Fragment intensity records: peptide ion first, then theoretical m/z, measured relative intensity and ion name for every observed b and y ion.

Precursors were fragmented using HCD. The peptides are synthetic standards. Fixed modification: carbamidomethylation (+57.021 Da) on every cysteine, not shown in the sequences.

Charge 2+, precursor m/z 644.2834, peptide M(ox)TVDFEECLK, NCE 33
147.113[1.00] y1
249.090[0.69] b2
260.197[0.23] y2
348.159[0.15] b3

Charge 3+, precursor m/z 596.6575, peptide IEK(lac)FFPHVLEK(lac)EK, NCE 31
147.113[0.39] y1
222.129[0.01] b3^2+
243.134[0.54] b2
276.155[0.21] y2
409.237[0.03] y6^2+
443.250[0.45] b3
476.271[0.26] y3
477.766[0.30] y7^2+
486.253[0.22] b7^2+
526.293[1.00] y8^2+
535.787[0.02] b8^2+
590.318[0.08] b4
599.827[0.12] y9^2+
605.314[0.18] y4
656.850[0.02] b10^2+
673.361[0.20] y10^2+
718.398[0.50] y5
737.387[0.11] b5
773.419[0.74] y11^2+
817.467[0.32] y6
837.940[0.18] y12^2+
954.525[0.17] y7
971.499[0.01] b7
1051.578[0.84] y8
1070.567[0.10] b8
1198.647[0.10] y9
1345.715[0.10] y10
1512.810[0.02] b11

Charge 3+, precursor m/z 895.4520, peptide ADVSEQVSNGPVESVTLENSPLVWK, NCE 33
147.113[0.44] y1
187.071[0.12] b2
286.140[0.28] b3
333.192[1.00] y2
365.218[0.08] y6^2+
373.172[0.25] b4
432.261[0.30] y3
502.214[0.15] b5
630.273[0.47] b6
642.397[0.59] y5
729.341[0.55] b7
729.429[0.30] y6
816.373[0.11] b8
843.472[0.54] y7
972.515[0.65] y8
987.438[0.27] b10
1084.491[0.16] b11
1085.599[0.46] y9
1186.647[0.82] y10
1285.715[0.17] y11
1372.747[0.17] y12

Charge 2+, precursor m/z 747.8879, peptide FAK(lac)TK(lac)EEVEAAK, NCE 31
147.113[0.37] y1
218.150[0.30] y2
219.113[0.28] b2
289.187[0.29] y3
418.230[0.28] y4
419.229[0.72] b3
425.221[0.01] b6^2+
488.253[0.05] y8^2+
517.298[0.17] y5
520.277[0.11] b4
538.777[0.06] y9^2+
539.277[0.03] b8^2+
603.798[0.02] b9^2+
638.835[0.34] y10^2+
646.341[0.21] y6
674.354[0.02] y11^2+
720.393[0.03] b5
775.383[0.42] y7
849.435[0.03] b6
975.499[0.49] y8
978.478[0.03] b7
1076.547[1.00] y9
1077.546[0.49] b8
1206.589[0.01] b9
1276.663[0.22] y10
1347.700[0.02] y11